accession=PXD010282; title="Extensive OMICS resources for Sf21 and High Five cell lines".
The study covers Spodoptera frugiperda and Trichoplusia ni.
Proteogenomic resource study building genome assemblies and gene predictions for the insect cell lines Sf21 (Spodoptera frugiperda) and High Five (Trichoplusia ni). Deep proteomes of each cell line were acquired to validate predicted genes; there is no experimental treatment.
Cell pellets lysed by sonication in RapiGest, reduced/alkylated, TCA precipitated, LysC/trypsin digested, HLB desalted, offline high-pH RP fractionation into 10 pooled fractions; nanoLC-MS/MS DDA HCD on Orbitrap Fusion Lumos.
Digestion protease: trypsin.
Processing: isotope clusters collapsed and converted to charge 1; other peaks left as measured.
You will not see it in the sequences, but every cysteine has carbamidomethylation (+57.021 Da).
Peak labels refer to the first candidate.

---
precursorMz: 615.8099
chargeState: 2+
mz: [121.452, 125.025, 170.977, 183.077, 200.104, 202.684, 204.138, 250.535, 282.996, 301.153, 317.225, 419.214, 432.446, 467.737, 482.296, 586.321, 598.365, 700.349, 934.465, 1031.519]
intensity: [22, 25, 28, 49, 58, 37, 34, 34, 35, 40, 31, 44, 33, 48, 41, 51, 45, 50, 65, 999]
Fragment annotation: 586.321 y(4), 700.349 y(5), 419.214 y(6) 2+, 934.465 y(7), 467.737 y(7) 2+, 1031.519 y(8), 200.104 b(2), 183.077 b(2)-NH3
Best candidate: AQPPHNPWQR, 0.99
Modified residues: none
Elemental formula: C55H79N19O14
Precursor error: -0.1 ppm
Matched intensity: 77%
Bond coverage: 5 of 9
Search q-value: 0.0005
Species: Trichoplusia ni
Measured neutral mass: 1229.605 Da